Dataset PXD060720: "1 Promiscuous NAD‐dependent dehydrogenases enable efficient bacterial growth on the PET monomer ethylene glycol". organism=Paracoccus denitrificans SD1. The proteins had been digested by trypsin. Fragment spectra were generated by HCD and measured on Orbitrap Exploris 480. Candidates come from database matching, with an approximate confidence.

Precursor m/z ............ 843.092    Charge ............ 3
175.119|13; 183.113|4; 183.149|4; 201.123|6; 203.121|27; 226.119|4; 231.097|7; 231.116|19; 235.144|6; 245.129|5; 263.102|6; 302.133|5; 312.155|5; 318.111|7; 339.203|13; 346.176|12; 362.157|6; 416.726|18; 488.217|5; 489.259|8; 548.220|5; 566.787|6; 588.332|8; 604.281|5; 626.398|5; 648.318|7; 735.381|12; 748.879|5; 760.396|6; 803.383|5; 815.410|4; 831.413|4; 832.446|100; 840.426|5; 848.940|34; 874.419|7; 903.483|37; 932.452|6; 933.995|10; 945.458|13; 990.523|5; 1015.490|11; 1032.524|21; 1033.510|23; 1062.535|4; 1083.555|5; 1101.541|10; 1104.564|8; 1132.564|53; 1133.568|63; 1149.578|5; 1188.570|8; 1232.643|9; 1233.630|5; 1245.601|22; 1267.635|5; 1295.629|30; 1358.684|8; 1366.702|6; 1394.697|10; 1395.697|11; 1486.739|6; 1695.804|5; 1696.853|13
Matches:
- DFIIRDGDTVYVTEAPFVQWR | near certain
PTMs: none; Bonds covered: 14 of 20; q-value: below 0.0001; Protein match: Polysaccharide export protein (Pden_1559, A1B2B5); Protein positions: 351-371; Protein's organism: Paracoccus denitrificans; Precursor neutral mass: 2526.254 Da
Peak assignments: y1 (175.119), internal-TV-H2O (183.113), internal-TV (201.123), internal-TE (231.097), y3^2 (245.129), b2 (263.102), internal-TEA (302.133), y6^2 (416.726), y3 (489.259), b10^2 (566.787), y4 (588.332), b11^2 (648.318), y5 (735.381), b6 (760.396), y6-NH3 (815.410), y6 (832.446), y7 (903.483), b8 (932.452), b9-H2O (1015.490), y8 (1032.524), b9 (1033.510), a10 (1104.564), b10 (1132.564), y9 (1133.568), y10 (1232.643), a11 (1267.635), b11 (1295.629), a12 (1366.702), b12 (1394.697), y11 (1395.697), b15 (1695.804)